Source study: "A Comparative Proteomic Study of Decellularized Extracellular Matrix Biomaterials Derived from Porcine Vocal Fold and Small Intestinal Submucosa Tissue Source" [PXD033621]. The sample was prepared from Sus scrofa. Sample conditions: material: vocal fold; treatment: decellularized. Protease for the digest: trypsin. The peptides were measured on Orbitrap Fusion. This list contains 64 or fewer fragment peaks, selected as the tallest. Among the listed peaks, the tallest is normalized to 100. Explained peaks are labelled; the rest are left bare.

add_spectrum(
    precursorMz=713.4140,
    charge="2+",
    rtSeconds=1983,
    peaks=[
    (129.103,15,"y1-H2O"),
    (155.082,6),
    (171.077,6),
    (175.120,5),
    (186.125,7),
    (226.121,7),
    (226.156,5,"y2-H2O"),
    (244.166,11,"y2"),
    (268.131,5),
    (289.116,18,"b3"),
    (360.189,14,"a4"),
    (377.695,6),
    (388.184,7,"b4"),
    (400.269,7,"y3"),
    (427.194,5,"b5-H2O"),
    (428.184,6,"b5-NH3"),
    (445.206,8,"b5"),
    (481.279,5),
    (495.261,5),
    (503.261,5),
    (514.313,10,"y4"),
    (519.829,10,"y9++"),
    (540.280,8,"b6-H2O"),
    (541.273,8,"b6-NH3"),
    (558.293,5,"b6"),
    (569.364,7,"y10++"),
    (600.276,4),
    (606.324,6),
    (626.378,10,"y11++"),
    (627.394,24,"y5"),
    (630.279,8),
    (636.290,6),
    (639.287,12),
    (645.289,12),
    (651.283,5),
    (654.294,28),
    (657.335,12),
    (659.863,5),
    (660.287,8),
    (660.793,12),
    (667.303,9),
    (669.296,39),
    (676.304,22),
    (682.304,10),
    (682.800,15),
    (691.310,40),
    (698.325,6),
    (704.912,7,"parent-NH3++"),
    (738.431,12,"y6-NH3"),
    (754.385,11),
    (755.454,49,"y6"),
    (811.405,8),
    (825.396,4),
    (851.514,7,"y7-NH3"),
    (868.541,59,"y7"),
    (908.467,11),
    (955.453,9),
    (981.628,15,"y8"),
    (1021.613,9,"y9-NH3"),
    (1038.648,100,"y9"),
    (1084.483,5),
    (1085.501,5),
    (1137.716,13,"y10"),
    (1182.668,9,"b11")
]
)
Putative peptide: SSNVGLIQLNRPK
How sure: 99%
Formula: C61H108N20O19; Error: +2.4 ppm; Backbone bonds with an ion: 10 of 12; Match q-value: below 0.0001; Residues whose order the peaks leave open: P12-K13